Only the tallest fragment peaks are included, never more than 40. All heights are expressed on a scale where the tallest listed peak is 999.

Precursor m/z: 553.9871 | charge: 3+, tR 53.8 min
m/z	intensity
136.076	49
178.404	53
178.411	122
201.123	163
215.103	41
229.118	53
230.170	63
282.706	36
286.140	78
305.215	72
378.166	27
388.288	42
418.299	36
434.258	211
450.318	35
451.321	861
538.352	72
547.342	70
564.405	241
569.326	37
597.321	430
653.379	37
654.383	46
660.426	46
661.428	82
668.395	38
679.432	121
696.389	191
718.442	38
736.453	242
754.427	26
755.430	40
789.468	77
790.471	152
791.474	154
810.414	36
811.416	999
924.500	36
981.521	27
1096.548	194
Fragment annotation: b4 811.416; y1 451.321; b2 597.321; y4 736.453; y2 564.405; b1 434.258; b7 1096.548; b3 696.389; internal-DL-28 201.123; y3 679.432; y3-18 661.428; internal-DLG 286.140; intact tag 305.215; internal-DL 229.118; Imm-Y 136.076; internal-VD 215.103; a3 668.395; y4-18 718.442; a2 569.326; y2^2 282.706; b5 924.500; internal-YVD 378.166; b6 981.521
Ranked matches:
  (+304.21)-EYVDLGDLK(+304.21) [almost certain]
Mods: a TMTpro tag on the N-terminus and a TMTpro tag on K9
Formula: C63[13C]14H124N12[15N]4O23
Backbone bonds with an ion: 8 of 8
Species: Homo sapiens
Neutral mass: 1658.939 Da

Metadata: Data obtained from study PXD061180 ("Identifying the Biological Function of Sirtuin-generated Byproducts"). Biological source: Homo sapiens. Conditions of this sample: strain: HCT116; material: cell lysate; extract: soluble fraction after 48-58 °C heat gradient; multiplexed treatments: water control, O-acetyl-ADP-ribose, ADP-ribose, nicotinamide, NAD, AMP (1 mM each). Protease: trypsin. Data were collected with HCD fragmentation on Orbitrap Fusion Lumos.